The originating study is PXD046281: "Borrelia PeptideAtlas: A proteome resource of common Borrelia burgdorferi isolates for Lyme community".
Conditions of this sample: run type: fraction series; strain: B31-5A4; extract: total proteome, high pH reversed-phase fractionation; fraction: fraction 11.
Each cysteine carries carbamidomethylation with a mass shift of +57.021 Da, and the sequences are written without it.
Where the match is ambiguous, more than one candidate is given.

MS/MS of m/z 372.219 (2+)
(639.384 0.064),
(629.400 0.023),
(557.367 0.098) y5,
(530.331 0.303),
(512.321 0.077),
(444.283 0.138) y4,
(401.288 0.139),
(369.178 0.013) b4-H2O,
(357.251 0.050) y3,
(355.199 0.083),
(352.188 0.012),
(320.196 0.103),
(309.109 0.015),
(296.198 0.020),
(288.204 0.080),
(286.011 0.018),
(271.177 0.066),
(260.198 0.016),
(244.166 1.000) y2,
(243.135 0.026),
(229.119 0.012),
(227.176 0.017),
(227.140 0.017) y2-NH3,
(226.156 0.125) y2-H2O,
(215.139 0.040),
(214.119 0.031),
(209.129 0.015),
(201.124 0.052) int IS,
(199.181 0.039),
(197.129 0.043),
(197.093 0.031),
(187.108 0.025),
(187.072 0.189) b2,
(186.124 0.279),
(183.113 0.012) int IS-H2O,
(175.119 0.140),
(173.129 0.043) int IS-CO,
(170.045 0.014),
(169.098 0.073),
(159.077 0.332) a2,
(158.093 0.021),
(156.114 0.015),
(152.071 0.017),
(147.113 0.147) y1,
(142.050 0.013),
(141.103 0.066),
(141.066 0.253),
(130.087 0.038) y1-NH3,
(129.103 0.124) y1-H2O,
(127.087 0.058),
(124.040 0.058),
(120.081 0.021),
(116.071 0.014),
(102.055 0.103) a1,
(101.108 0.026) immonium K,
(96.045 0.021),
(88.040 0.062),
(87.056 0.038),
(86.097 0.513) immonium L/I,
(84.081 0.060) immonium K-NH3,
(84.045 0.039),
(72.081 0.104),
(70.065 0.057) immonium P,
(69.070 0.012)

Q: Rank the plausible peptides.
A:
#1 [+42.0106]-SGISIPK (prob. 99%)

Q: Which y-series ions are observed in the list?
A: y1, y2, y3, y4 and y5.

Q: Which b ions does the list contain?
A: b2.

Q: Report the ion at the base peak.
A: The peak at m/z 244.166 comes from y2, that is, the last 2 residues (PK), charge 1+.